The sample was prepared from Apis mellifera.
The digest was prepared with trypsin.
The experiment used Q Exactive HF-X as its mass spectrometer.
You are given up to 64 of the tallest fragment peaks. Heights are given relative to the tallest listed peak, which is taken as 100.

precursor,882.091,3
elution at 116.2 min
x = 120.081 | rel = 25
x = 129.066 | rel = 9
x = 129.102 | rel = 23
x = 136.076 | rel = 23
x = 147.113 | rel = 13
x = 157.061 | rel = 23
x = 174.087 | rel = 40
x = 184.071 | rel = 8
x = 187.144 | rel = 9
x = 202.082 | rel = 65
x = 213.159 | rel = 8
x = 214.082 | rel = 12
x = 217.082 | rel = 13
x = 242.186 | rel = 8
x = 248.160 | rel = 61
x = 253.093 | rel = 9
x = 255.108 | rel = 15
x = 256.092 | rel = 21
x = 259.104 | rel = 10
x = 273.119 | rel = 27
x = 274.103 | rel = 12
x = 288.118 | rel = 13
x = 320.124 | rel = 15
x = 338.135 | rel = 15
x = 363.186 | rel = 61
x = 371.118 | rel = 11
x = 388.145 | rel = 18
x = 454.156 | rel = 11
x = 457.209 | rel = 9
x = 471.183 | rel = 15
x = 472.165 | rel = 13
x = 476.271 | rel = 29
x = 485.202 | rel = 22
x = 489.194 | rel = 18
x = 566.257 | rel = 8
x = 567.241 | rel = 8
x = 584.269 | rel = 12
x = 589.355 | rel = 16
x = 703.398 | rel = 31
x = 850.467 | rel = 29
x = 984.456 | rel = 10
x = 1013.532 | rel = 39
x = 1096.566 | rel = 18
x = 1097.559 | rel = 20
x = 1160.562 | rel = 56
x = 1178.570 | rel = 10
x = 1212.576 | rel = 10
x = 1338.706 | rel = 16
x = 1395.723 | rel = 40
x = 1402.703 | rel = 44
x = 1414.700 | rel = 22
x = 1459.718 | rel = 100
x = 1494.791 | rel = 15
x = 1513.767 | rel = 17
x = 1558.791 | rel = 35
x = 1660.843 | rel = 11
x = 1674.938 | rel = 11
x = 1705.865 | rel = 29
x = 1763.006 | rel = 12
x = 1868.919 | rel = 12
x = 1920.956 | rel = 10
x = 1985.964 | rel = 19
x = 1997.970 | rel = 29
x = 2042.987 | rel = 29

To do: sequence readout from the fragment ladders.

The uncharged mass of the precursor at m/z 882.091 (3+) is 2643.251 Da.

y ions in order from the C-terminus, measured from water plus a proton (19.018):
y1 147.113: +128.095 = K
y2 248.160: +101.047 = T
y3 363.186: +115.026 = D
y4 476.271: +113.085 = L/I
y5 589.355: +113.084 = L/I
y6 703.398: +114.043 = N
y7 850.467: +147.069 = F
y8 1013.532: +163.065 = Y
y9 1160.562: +147.030 = M(+15.99)
y ion 1402.703: +242.141 = a gap (could be E + L/I, or K + N, in either order)
y ion 1459.718: +57.015 = G
y ion 1558.791: +99.073 = V
y ion 1705.865: +147.074 = F
y ion 1868.919: +163.054 = Y
y ion 2042.987: +174.068 = maybe S + S
Whole peptide (MH+) minus the last y ion: 601.27 = an unassigned stretch

b series, read from the N-terminus, beginning at a proton (1.007):
b2 202.082: +201.075 = a gap (could be N + S, in either order)
b3 273.119: +71.037 = A
b4 388.145: +115.026 = D
b5 489.194: +101.049 = T

b 489.194 plus y 2042.987 differs from the neutral mass plus two protons by 113.08 = L/I

So far the sequence reads {201.075}ADTL{174.068}YFVG{242.141}M[Oxidation]YFNLLDTK, with masses in place of the unread parts. L stands for leucine or isoleucine, which have the same mass.

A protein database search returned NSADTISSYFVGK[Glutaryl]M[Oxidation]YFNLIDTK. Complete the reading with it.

The gap of 201.075 is NS, calculated 201.075.
The gap of 174.068 is SS, calculated 174.064.
The gap of 242.141 is K[Glutaryl], calculated 242.127.
Its calculated mass is 2643.241 Da, and the precursor gives 2643.251.

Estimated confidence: 90%
Peak identities: 147.113 -> y1; 248.160 -> y2; 363.186 -> y3; 476.271 -> y4; 589.355 -> y5; 703.398 -> y6; 850.467 -> y7; 1013.532 -> y8; 1160.562 -> y9; 1402.703 -> y10; 1459.718 -> y11; 1558.791 -> y12; 1705.865 -> y13; 1868.919 -> y14; 2042.987 -> y16; 202.082 -> b2; 273.119 -> b3; 388.145 -> b4; 489.194 -> b5; 129.102 -> y1-H2O; 1096.566 -> y9-CH4SO; 1395.723 -> y11-CH4SO; 1494.791 -> y12-CH4SO; 184.071 -> b2-H2O; 255.108 -> b3-H2O; 256.092 -> b3-NH3; 371.118 -> b4-NH3; 471.183 -> b5-H2O; 472.165 -> b5-NH3; 584.269 -> b6-H2O; 174.087 -> a2; 217.082 -> int DT; 274.103 -> int SAD; 288.118 -> int ADT; 320.124 -> int SSY-H2O; 338.135 -> int SSY; 485.202 -> int SSYF; 120.081 -> imm. F; 136.076 -> imm. Y